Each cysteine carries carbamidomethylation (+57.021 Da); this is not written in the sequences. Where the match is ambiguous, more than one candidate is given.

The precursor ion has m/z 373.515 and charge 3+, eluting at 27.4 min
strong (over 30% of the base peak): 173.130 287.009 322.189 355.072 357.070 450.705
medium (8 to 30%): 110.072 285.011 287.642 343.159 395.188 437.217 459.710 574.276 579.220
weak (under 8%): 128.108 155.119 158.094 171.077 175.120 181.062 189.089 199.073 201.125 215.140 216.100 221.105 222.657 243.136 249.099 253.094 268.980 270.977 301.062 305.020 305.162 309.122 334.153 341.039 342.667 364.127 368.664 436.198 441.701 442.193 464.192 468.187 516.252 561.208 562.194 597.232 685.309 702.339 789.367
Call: SLESQHDFR 99%
Calculated mass: 1117.5152 Da; Matched intensity: 51%; Cleavages seen: 8 of 8; Protein's organism: Homo sapiens; Stretches of unproven order: none
What each peak is:
175.12: y_1 +R
322.19: y_2 +F
437.22: y_3 +D
574.28: y_4 +H
287.64: y_4^2
702.34: y_5 +Q
789.37: y_6 +S
395.19: y_6^2
459.71: y_7^2 +E
516.25: y_8^2 +L
201.13: b_2 +SL
158.09: y_1-NH3
305.16: y_2-NH3
685.31: y_5-NH3
342.67: y_5-H2O^2
343.16: y_5-NH3^2
450.71: y_7-H2O^2
173.13: a_2
215.14: int LE-CO
216.10: int SQ
243.14: int LE
253.09: int HD
468.19: int SQHD
110.07: immonium H

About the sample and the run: Species of origin: Homo sapiens. Fragmented using HCD.